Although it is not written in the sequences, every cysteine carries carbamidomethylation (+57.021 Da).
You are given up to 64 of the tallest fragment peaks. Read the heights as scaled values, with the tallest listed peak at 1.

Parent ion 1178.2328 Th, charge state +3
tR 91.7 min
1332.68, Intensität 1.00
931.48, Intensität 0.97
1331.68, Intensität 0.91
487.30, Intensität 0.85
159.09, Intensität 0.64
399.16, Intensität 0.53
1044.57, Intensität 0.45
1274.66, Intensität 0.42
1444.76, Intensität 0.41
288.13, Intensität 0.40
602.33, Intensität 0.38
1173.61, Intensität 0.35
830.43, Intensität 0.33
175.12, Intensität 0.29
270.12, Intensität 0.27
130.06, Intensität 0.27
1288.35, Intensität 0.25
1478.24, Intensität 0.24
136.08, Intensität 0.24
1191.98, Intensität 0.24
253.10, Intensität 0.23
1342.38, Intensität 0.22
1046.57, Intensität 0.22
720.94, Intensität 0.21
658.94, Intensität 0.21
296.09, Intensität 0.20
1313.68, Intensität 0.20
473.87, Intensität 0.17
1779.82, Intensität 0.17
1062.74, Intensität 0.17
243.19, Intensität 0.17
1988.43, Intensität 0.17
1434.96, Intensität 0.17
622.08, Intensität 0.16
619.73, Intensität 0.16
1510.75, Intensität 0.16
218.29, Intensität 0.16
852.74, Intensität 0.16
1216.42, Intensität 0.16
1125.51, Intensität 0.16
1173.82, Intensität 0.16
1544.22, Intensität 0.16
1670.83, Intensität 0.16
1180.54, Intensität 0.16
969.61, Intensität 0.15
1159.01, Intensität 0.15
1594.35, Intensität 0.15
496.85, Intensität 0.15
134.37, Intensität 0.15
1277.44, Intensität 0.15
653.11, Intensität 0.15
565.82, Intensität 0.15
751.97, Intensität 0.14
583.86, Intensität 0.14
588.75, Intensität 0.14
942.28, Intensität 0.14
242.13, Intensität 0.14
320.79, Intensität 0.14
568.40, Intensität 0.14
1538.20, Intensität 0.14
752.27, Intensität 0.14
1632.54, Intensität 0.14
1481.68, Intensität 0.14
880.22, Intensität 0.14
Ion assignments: 175.12 is y1+, 487.30 is y4+, 602.33 is y5+, 830.43 is y7+, 931.48 is y8+, 1044.57 is y9+, 1173.61 is y10+, 1274.66 is y11+, 1331.68 is y12+, 1444.76 is y13+, 288.13 is b2+, 1180.54 is b20++, 1313.68 is y12-H2O+, 270.12 is b2-H2O+, 399.16 is b3-H2O+, 136.08 is immonium Y, 159.09 is immonium W, 1332.68 is y12+ M+1
Peptide candidates:
* WTEYGLTFTEKWN(+0.98)TDNTLGTEITVEDQLAR | 0.40
* WTEYGLTFTEKWNTDN(+0.98)TLGTEITVEDQLAR | 0.25
* WTEYGLTFTEKWNTDNTLGTEITVEDQLAR as its M+1 isotope | 0.20
From protein: Non-selective voltage-gated ion channel VDAC1 (VDAC1, P21796)
Organism: Homo sapiens
Observed mass: 3531.677 Da

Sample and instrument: Organism(s): Homo sapiens. Sample details: clinical group: histologically normal; time: fetal; material: heart; extract: basic reversed-phase peptide fractionation; method: basic reversed-phase fractionation, LTQ Orbitrap Elite; fraction: 12. The protease here was trypsin. The peptide ions were fragmented by HCD.